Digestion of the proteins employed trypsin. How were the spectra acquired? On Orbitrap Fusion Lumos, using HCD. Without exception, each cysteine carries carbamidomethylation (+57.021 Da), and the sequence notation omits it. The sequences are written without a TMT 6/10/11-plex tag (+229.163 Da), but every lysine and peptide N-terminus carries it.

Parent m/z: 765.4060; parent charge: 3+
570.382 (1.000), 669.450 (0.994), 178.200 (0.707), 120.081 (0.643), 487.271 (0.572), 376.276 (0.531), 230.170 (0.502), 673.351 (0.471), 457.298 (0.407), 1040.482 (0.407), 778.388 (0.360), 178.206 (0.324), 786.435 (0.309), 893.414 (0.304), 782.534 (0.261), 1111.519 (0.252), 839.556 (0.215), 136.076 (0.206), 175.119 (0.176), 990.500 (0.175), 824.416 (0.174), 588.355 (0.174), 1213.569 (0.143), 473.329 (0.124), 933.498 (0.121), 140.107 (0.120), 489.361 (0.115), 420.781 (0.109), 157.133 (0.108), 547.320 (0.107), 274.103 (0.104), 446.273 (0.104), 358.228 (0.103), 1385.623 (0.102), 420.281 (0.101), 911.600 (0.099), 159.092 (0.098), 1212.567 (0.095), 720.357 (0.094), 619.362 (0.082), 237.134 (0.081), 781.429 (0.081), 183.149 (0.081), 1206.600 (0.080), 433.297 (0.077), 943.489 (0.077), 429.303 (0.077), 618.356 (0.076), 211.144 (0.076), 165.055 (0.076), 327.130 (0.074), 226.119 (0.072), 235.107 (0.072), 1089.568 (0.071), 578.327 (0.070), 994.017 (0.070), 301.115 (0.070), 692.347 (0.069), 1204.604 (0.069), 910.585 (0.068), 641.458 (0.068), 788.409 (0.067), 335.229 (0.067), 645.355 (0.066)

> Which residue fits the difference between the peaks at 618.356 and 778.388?
Gap 160.032: cysteine (C) with carbamidomethylation, residue mass 160.031.

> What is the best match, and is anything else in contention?
GAVIVLGAGDTAFDCATSALR
Match probability: 0.99

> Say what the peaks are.
immonium F	120.08
y1+	175.12
tag ion	230.17
internal GDT	274.10
internal GAGD	301.12
b2+	358.23
a3+	429.30
y4+	446.27
b3+	457.30
y5+	547.32
b4+	570.38
y6+	618.36
a5+	641.46
b5+	669.45
y7+	778.39
b6+	782.53
b7+	839.56
y8+	893.41
b8+	910.59
y9+	1040.48
y10+	1111.52
y11+	1212.57